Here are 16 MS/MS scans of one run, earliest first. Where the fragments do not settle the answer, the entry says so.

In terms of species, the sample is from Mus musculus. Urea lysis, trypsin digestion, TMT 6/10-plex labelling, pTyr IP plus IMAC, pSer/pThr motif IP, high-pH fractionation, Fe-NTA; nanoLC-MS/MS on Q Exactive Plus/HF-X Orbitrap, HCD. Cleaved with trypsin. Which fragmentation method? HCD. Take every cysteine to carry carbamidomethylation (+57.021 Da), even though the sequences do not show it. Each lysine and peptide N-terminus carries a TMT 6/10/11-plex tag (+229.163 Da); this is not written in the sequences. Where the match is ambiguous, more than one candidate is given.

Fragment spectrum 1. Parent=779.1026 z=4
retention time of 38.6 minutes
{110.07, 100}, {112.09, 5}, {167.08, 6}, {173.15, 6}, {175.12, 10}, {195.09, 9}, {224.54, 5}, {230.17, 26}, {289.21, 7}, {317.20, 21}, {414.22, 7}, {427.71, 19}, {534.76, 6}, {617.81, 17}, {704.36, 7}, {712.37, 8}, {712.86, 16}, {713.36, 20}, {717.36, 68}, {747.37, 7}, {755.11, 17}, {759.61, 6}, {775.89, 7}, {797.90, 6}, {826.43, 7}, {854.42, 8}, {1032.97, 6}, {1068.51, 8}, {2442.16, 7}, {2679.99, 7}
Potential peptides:
* SPTSDHVN[Deamidated]GHCT[Phospho]SPTSQSCSSGKR, 0.85
* anything else, 0.15
Modified residues: deamidation on N8 and phosphorylation on T12
Chemical formula: C115[13C]8H200N37[15N]2O49PS2
Precursor error: +2.2 ppm
Explained intensity: 69%
From protein: Syntaxin-binding protein 5-like (Stxbp5l, Q5DQR4)
Neutral mass: 3112.381 Da
Fragment ions: Imm-H = 110.07, Imm-R-NH3 = 112.09, y1 = 175.12, internal GH = 195.09, whole tag = 230.17, a1 = 289.21, b1 = 317.20, b6++ = 427.71, b8++ = 534.76, y11++ = 712.37, b5 = 717.36, y12-NH3++ = 747.37, a6 = 826.43, b6 = 854.42, b8 = 1068.51

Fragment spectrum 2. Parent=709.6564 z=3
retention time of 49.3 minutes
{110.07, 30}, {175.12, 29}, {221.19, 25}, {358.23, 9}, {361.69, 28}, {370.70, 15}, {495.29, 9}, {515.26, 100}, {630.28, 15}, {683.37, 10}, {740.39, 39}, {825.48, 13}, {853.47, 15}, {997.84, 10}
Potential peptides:
* QHTSGLPS[Phospho]AN[Deamidated]GHDPQDR, 0.70
* QHTSGLPS[Phospho]ANGHDPQDR with an M+1 precursor, 0.20
From protein: Voltage-dependent L-type calcium channel subunit beta-3 (Cacnb3, P54285)
Neutral mass: 2125.947 Da
Fragment ions, taking the likeliest candidate: Imm-H = 110.07, y1 = 175.12, b1 = 358.23, b5-H2O++ = 361.69, b5++ = 370.70, b2 = 495.29, y4 = 515.26, y5 = 630.28, b4 = 683.37, b5 = 740.39, a6 = 825.48, b6 = 853.47

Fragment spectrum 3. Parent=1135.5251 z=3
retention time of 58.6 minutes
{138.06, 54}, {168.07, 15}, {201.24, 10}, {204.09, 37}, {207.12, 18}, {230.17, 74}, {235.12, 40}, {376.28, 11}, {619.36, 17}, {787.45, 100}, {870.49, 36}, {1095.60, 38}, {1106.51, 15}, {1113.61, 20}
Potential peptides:
* M[Oxidation]QVDQEEPHTEEQQQQPQT[Phospho]PAENK with an M+1 precursor, 0.55
* anything else, 0.45
Neutral mass: 3403.553 Da (M+1 peak)
Fragment ions: internal PH-CO = 207.12, whole tag = 230.17, internal PH = 235.12, y1 = 376.28, y3 = 619.36, y5 = 787.45, y6-H3PO4 = 870.49, y8-H3PO4 = 1095.60

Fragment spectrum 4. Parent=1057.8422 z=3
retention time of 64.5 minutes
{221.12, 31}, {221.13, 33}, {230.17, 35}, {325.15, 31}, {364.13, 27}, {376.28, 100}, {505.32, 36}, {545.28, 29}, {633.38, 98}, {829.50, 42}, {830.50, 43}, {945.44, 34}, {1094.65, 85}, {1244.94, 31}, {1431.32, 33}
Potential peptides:
* DAEAGGSQSQTPGSTASSEPVS[Phospho]PVQEK with an M+2 precursor, 0.90
Modified residues: phosphorylation on S22
Chemical formula: C122[13C]8H212N33[15N]2O54P
Explained intensity: 77%
From protein: Rho GTPase-activating protein 32 (Arhgap32, Q811P8)
Neutral mass: 3170.505 Da (M+2 peak)
Fragment ions: whole tag = 230.17, internal PVS[Phospho] = 364.13, y1 = 376.28, y2 = 505.32, b3 = 545.28, y3 = 633.38, y5 = 829.50, y5 isotope = 830.50, b8 = 945.44, y8-H3PO4 = 1094.65

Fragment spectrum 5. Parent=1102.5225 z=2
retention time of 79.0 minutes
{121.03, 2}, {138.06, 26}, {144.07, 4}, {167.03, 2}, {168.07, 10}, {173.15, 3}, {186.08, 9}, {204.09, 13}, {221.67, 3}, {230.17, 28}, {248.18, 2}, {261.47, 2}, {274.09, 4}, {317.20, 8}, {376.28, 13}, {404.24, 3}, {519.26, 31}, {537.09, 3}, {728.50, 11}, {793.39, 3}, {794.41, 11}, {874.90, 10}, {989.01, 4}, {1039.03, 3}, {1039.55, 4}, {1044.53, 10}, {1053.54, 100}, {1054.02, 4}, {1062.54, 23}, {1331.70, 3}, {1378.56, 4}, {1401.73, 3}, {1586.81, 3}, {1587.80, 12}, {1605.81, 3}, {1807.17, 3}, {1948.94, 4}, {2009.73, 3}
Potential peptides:
* SSDWS[Phospho]SEEEEPVRK with an M+1 precursor, 0.85
* anything else, 0.15
Modified residues: phosphorylation on S5
Chemical formula: C85[13C]8H146N21[15N]2O36P
Explained intensity: 29%
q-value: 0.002
From protein: Atlastin-1 (Atl1, Q8BH66)
Neutral mass: 2203.030 Da (M+1 peak)
Fragment ions: whole tag = 230.17, b1 = 317.20, y1 = 376.28, b2 = 404.24, b3 = 519.26, y4 = 728.50, y9 = 1331.70, y11-H3PO4 = 1586.81, y11-H3PO4 isotope = 1587.80

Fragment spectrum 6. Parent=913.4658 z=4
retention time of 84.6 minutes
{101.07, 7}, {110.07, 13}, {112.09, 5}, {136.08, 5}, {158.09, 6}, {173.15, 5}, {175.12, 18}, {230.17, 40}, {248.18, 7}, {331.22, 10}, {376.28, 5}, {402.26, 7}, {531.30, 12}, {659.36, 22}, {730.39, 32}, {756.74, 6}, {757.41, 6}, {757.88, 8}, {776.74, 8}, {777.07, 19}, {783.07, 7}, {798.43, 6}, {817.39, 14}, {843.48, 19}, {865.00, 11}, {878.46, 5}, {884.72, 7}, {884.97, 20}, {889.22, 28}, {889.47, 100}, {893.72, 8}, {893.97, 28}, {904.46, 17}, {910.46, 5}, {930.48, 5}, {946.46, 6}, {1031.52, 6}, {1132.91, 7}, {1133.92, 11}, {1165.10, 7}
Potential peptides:
* TAEQALPLGN[Deamidated]GKAAEEARGS[Phospho]ETLGGGGGGAAGTR, 0.45
* TAEQALPLGNGKAAEEARGS[Phospho]ETLGGGGGGAAGTR with an M+1 precursor, 0.40
* anything else, 0.15
From protein: Sodium- and chloride-dependent GABA transporter 3 (Slc6a11, P31650)
Neutral mass: 3649.834 Da
Fragment ions, taking the likeliest candidate: Imm-Q = 101.07, Imm-R-NH3 = 112.09, y1-NH3 = 158.09, y1 = 175.12, whole tag = 230.17, b1 = 331.22, b2 = 402.26, b3 = 531.30, b4 = 659.36, b5 = 730.39, y11 = 817.39, b6 = 843.48, y12 = 930.48, y13 = 1031.52

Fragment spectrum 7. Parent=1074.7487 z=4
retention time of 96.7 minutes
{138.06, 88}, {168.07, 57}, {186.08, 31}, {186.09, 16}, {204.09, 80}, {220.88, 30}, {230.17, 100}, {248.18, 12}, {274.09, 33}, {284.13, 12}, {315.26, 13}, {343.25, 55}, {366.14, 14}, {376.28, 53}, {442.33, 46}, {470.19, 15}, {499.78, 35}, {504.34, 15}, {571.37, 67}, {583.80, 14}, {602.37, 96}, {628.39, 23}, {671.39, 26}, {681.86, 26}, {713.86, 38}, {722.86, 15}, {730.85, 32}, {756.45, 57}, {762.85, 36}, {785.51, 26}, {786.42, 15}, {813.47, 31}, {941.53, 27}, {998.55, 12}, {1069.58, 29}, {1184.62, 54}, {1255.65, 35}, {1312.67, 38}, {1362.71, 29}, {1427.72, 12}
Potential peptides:
* IVEGQGQGADAGPSADEVNNNTCSAVPPEGLM[Oxidation]DS[Phospho]PEK with an M+1 precursor, 0.90
Modified residues: oxidation on M32 and phosphorylation on S34
Chemical formula: C168[13C]8H283N46[15N]2O70PS2
Explained intensity: 63%
From protein: Kinesin-like protein KIF1A (Kif1a, P33173)
Neutral mass: 4294.966 Da (M+1 peak)
Fragment ions: internal GQ = 186.09, whole tag = 230.17, internal PEG = 284.13, a1 = 315.26, b1 = 343.25, y1 = 376.28, b2 = 442.33, b3 = 571.37, y3 = 602.37, b4 = 628.39, y4-H3PO4 = 671.39, y11-H3PO4++ = 713.86, y11-CH4SO++ = 730.85, b5 = 756.45, y11++ = 762.85, y5-H3PO4 = 786.42, b6 = 813.47, b7 = 941.53, b8 = 998.55, b9 = 1069.58, b10 = 1184.62, b11 = 1255.65, b12 = 1312.67

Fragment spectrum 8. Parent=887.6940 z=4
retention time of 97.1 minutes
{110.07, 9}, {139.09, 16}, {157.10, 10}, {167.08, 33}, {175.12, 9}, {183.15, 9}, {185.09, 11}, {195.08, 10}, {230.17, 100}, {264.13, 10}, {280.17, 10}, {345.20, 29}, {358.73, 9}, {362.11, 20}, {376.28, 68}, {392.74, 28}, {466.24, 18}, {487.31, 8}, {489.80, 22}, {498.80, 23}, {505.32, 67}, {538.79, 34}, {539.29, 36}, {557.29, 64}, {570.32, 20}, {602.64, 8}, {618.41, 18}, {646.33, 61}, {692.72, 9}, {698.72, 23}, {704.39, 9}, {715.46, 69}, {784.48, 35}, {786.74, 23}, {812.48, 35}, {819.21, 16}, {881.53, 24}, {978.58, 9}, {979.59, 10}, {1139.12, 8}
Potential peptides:
* DVSDERLS[Phospho]PAKSPSLSPS[Phospho]PPS[Phospho]PIEK, 0.35
* DVSDERLS[Phospho]PAKSPSLS[Phospho]PSPPS[Phospho]PIEK, 0.25
* DVSDERLS[Phospho]PAKS[Phospho]PSLSPSPPS[Phospho]PIEK, 0.20
* DVSDERLS[Phospho]PAKSPS[Phospho]LSPSPPS[Phospho]PIEK, 0.05
* anything else, 0.15
From protein: Microtubule-associated protein 1B (Map1b, P14873)
Neutral mass: 3546.747 Da
Fragment ions, taking the likeliest candidate: internal SP-CO = 157.10, internal SP-H2O = 167.08, internal SP = 185.09, whole tag = 230.17, b1 = 345.20, internal PS[Phospho]P = 362.11, y1 = 376.28, y5-H3PO4++ = 392.74, b6++ = 466.24, y2-H2O = 487.31, y7-H3PO4++ = 489.80, y2 = 505.32, y7++ = 538.79, y7++ isotope = 539.29, b8-H3PO4++ = 557.29, y3 = 618.41, b4 = 646.33, y4 = 715.46, y5-H3PO4 = 784.48, y6-H3PO4 = 881.53, y7-H3PO4 = 978.58, y7-H3PO4 isotope = 979.59

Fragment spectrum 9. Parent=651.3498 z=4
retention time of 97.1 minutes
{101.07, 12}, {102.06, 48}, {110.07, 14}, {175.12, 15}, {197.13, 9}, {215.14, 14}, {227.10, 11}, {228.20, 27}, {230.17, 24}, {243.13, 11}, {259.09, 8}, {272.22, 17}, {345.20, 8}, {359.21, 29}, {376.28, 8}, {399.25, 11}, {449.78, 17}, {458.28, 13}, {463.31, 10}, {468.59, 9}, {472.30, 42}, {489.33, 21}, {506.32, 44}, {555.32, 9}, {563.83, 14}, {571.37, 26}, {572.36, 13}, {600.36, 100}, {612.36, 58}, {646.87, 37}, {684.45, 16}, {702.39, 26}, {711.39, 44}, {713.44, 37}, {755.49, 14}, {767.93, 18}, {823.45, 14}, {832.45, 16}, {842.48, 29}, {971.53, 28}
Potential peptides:
* LEQLRAAHMALEAEYLQACR, 0.60
* anything else, 0.40
Neutral mass: 2601.370 Da
Fragment ions: Imm-Q = 101.07, Imm-E = 102.06, Imm-H = 110.07, y1 = 175.12, whole tag = 230.17, b2 = 472.30, a3 = 572.36, b3 = 600.36, b4 = 713.44

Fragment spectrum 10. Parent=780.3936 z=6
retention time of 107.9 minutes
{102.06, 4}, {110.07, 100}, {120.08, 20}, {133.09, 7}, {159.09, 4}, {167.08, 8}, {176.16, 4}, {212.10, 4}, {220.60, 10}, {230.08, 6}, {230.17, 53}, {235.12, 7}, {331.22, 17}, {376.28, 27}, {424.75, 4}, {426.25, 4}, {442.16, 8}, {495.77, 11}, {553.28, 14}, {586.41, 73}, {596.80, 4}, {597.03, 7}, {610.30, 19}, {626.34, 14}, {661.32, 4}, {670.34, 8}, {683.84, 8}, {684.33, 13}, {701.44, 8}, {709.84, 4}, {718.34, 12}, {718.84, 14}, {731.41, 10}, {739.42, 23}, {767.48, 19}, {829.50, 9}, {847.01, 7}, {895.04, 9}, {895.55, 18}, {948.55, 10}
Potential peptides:
* TPS[Phospho]ELHNDNFSLSTIAEGSHPNDDPSAPHKIQDPLK with an M+1 precursor, 0.85
* T[Phospho]PSELHNDNFSLSTIAEGSHPNDDPSAPHKIQDPLK with an M+1 precursor, 0.05
Modified residues: phosphorylation on S3
Chemical formula: C192[13C]12H319N51[15N]3O69P
Explained intensity: 83%
From protein: Isoform 2 of Chondroitin sulfate proteoglycan 5 (Cspg5, Q71M36-2)
Neutral mass: 4676.318 Da (M+1 peak)
Fragment ions, taking the likeliest candidate: Imm-E = 102.06, Imm-H = 110.07, Imm-F = 120.08, internal PN = 212.10, internal ND = 230.08, whole tag = 230.17, internal HP = 235.12, b1 = 331.22, y1 = 376.28, internal PNDD = 442.16, b7-H3PO4++ = 495.77, b8-H3PO4++ = 553.28, y3 = 586.41, y12+++ = 597.03, b9-H3PO4++ = 610.30, b4-H3PO4 = 626.34, b10-H3PO4++ = 683.84, b10-H3PO4++ isotope = 684.33, y4 = 701.44, b5-H3PO4 = 739.42, y9++ = 767.48, y5 = 829.50, y12++ = 895.04, y12++ isotope = 895.55, internal PHKIQD = 948.55

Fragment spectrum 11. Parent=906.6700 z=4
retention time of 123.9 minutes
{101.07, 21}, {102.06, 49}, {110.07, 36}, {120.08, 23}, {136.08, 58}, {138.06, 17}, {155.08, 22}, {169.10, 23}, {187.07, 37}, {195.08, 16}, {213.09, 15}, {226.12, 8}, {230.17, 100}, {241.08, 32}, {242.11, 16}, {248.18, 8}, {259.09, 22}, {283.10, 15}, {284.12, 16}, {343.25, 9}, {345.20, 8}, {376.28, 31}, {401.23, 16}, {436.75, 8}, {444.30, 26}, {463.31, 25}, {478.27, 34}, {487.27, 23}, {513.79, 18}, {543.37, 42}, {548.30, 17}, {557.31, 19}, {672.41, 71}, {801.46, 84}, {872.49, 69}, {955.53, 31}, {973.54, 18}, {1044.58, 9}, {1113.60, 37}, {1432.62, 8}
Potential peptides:
* LTVEEATAS[Phospho]VSEGGGLQGITM[Oxidation]KDSDEEEEG with an M+1 precursor, 0.70
* LTVEEATAS[Phospho]VSEGGGLQ[Deamidated]GITM[Oxidation]KDSDEEEEG, 0.10
* anything else, 0.20
Neutral mass: 3622.651 Da (M+1 peak)
Fragment ions, taking the likeliest candidate: Imm-Q = 101.07, Imm-E = 102.06, y2-H2O = 187.07, whole tag = 230.17, b1 = 343.25, b2 = 444.30, b3 = 543.37, b4 = 672.41, b5 = 801.46, b6 = 872.49, b7-H2O = 955.53, b7 = 973.54, b8 = 1044.58, b9-H3PO4 = 1113.60

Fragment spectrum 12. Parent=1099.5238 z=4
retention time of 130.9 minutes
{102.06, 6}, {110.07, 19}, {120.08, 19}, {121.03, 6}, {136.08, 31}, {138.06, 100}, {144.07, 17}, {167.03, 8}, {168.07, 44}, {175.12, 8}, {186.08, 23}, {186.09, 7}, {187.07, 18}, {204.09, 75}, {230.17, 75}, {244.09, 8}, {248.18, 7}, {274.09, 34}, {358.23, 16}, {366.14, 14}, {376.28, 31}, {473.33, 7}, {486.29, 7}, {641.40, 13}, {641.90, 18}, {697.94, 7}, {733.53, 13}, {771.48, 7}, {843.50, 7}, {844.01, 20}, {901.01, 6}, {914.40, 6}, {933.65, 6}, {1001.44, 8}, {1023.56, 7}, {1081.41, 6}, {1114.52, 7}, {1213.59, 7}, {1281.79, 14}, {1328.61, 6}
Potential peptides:
* QQES[Phospho]DDSLVDYGEGGEGQFNEDGSFIGQYTVKK with an M+1 precursor, 0.85
* anything else, 0.15
Modified residues: phosphorylation on S4
Chemical formula: C179[13C]12H289N43[15N]3O70P
Explained intensity: 47%
From protein: Neurofascin (Nfasc, Q810U3)
Neutral mass: 4394.066 Da (M+1 peak)
Fragment ions: Imm-E = 102.06, Imm-F = 120.08, Imm-Y = 136.08, whole tag = 230.17, internal GEG = 244.09, b1 = 358.23, y1 = 376.28, b2 = 486.29, y7++ = 641.40, y7++ isotope = 641.90, y8++ = 697.94, y2 = 733.53, y9++ = 771.48, y11++ = 843.50, y11++ isotope = 844.01, y12++ = 901.01, b6-H3PO4 = 914.40, y4 = 933.65, b7-H3PO4 = 1001.44, b7-H2O = 1081.41, b8-H3PO4 = 1114.52, b9-H3PO4 = 1213.59, y7 = 1281.79, b10-H3PO4 = 1328.61

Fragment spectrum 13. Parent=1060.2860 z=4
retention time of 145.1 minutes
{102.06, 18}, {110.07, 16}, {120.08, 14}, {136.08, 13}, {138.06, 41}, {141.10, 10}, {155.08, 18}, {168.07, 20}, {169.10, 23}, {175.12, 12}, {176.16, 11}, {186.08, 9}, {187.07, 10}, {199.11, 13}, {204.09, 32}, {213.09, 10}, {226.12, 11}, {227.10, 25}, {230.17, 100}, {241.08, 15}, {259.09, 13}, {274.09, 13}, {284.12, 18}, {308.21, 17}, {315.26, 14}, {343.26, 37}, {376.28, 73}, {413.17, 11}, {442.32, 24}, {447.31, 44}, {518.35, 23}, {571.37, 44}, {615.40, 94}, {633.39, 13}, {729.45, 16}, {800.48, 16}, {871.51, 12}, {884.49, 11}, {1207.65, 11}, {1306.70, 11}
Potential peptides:
* LVEPTDS[Phospho]LEDSLLSSRPEFILGPEGEEEENPAAK with an M+2 precursor, 0.50
* LVEPTDSLEDS[Phospho]LLSSRPEFILGPEGEEEENPAAK with an M+2 precursor, 0.15
* LVEPTDSLEDSLLS[Phospho]SRPEFILGPEGEEEENPAAK with an M+2 precursor, 0.10
* LVEPTDSLEDSLLSS[Phospho]RPEFILGPEGEEEENPAAK with an M+2 precursor, 0.10
* anything else, 0.15
From protein: Protein unc-79 homolog (Unc79, Q0KK59)
Neutral mass: 4237.115 Da (M+2 peak)
Fragment ions, taking the likeliest candidate: Imm-E = 102.06, Imm-F = 120.08, internal PA-CO = 141.10, internal GP = 155.08, internal PA = 169.10, internal EG = 187.07, internal PT = 199.11, internal EP = 227.10, whole tag = 230.17, internal EE-H2O = 241.08, internal EE = 259.09, internal GPE = 284.12, y4++ = 308.21, a1 = 315.26, b1 = 343.26, y1 = 376.28, internal PEGE = 413.17, b2 = 442.32, y2 = 447.31, y3 = 518.35, b3 = 571.37, y4 = 615.40, y5 = 729.45, b6 = 884.49

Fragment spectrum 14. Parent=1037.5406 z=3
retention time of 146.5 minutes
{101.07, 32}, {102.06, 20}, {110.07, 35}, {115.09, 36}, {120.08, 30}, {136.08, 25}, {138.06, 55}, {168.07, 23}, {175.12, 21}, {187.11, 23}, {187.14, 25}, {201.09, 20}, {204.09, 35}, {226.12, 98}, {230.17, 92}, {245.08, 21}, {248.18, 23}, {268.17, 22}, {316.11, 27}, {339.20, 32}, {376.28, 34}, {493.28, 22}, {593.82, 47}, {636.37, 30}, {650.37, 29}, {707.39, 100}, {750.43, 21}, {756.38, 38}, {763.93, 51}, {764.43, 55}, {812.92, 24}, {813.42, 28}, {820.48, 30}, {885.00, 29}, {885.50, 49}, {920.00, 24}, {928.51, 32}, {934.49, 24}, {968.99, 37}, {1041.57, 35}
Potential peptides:
* RLSNVSSSGS[Phospho]INLLESPQLATLAEDVT, 0.40
* RLSNVSSS[Phospho]GSINLLESPQLATLAEDVT, 0.15
* RLSNVS[Phospho]SSGSINLLESPQLATLAEDVT, 0.15
* RLSNVSS[Phospho]SGSINLLESPQLATLAEDVT, 0.15
From protein: Microtubule-associated protein 2 (Map2, P20357)
Neutral mass: 3109.600 Da
Fragment ions, taking the likeliest candidate: Imm-Q = 101.07, y1-H2O = 102.06, whole tag = 230.17, internal AED = 316.11, internal PQL = 339.20, b10-H3PO4++ = 593.82, b11-H3PO4++ = 650.37, b12-H3PO4++ = 707.39, b12++ = 756.38, b13-H3PO4++ = 763.93, b13-H3PO4++ isotope = 764.43, b13++ = 812.92, b13++ isotope = 813.42, b14-H3PO4++ = 820.48, b15-H3PO4++ = 885.00, b15-H3PO4++ isotope = 885.50, b16-H3PO4++ = 928.51, b16-NH3++ = 968.99

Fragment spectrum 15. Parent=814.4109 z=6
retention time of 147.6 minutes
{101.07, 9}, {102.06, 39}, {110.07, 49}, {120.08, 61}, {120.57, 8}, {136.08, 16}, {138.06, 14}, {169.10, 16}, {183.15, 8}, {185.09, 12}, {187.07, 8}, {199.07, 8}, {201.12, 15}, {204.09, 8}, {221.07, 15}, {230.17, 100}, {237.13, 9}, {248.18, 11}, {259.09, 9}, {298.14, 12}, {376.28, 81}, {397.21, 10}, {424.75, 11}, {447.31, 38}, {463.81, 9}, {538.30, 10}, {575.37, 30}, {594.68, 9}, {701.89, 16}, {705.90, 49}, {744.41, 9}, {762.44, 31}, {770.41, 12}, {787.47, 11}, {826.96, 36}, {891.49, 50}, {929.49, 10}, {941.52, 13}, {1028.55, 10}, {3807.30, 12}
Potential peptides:
* KLPEPEEEIEEVEVSEEEGEDPALDSLS[Phospho]QAIAFQQAK with an M+1 precursor, 0.25
* KLPEPEEEIEEVEVS[Phospho]EEEGEDPALDSLSQAIAFQQAK with an M+1 precursor, 0.15
* KLPEPEEEIEEVEVSEEEGEDPALDS[Phospho]LSQAIAFQQAK with an M+1 precursor, 0.15
* anything else, 0.45
Neutral mass: 4880.422 Da (M+1 peak)
Fragment ions, taking the likeliest candidate: Imm-Q = 101.07, Imm-E = 102.06, Imm-F = 120.08, internal PA = 169.10, internal EG = 187.07, internal SL = 201.12, whole tag = 230.17, internal EE = 259.09, y1 = 376.28, internal DPAL = 397.21, y2 = 447.31, b4++ = 463.81, y3 = 575.37, b8++ = 705.90, b9++ = 762.44, b10++ = 826.96, b11++ = 891.49

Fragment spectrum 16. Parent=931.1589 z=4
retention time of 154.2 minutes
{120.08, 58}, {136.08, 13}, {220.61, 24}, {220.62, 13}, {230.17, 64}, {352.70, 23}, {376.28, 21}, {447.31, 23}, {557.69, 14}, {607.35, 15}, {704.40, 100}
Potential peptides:
* EGT[Phospho]QQASEGYFSQSQEEEFAQSEEPCAK with an M+2 precursor, 0.15
* EGTQQASEGY[Phospho]FSQSQEEEFAQSEEPCAK with an M+2 precursor, 0.10
* EGTQQAS[Phospho]EGYFSQSQEEEFAQSEEPCAK with an M+2 precursor, 0.10
* EGTQQASEGYFSQSQEEEFAQS[Phospho]EEPCAK with an M+2 precursor, 0.05
* anything else, 0.60
Neutral mass: 3720.606 Da (M+2 peak)
Fragment ions, taking the likeliest candidate: Imm-F = 120.08, Imm-Y = 136.08, whole tag = 230.17, y4++ = 352.70, y1 = 376.28, y2 = 447.31, y3 = 607.35, y4 = 704.40